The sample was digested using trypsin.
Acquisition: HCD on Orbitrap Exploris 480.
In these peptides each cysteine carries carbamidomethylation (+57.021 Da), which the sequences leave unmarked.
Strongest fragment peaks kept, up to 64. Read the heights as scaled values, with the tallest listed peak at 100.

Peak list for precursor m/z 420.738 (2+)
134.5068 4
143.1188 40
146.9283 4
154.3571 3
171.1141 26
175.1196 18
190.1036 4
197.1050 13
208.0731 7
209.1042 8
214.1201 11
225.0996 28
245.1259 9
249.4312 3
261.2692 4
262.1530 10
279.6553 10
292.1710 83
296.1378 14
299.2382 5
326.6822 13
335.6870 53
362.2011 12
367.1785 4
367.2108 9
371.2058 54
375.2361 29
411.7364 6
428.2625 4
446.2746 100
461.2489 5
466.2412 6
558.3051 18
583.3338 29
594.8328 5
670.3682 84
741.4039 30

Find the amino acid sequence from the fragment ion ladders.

The neutral mass of the precursor (m/z 420.738, 2+) is 839.461 Da.

y ions in order from the C-terminus, measured from water plus a proton (19.018):
y1 175.1196: +156.1018 = R
y2 262.1530: +87.0334 = S
y3 375.2361: +113.0831 = L/I
y4 446.2746: +71.0385 = A
y5 583.3338: +137.0592 = H
y6 670.3682: +87.0344 = S
y7 741.4039: +71.0357 = A
What is left from the last y ion to MH+: 99.06 = V

The b-ion series, read from the N-terminus, with a start of 1.007 (one proton):
b2 171.1141: +170.1068 = maybe A + V, or G + L/I; order not shown
b 466.2412: +295.1271 = a gap that this step does not resolve
Whole peptide (MH+, less water) minus the last b ion: 356.22 = a gap that this step does not resolve

Peptide matched to the spectrum: VASHAISR, computed mass 839.461 Da. Caveat: nothing in these steps tells L from I.

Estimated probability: 99%
Ion assignments:
y1 +R 175.1196
y2 +S 262.1530
y3 +I 375.2361
y4 +A 446.2746
y5 +H 583.3338
y5++ 292.1710
y6 +S 670.3682
y6++ 335.6870
y7 +A 741.4039
y7++ 371.2058
b2 +VA 171.1141
b5 +SHA 466.2412
y2-NH3 245.1259
y4-H2O 428.2625
y6-H2O++ 326.6822
y7-H2O++ 362.2011
a2 143.1188
prec-H2O++ 411.7364
internal SH-CO 197.1050
internal HA 209.1042
internal SH 225.0996
internal ASH 296.1378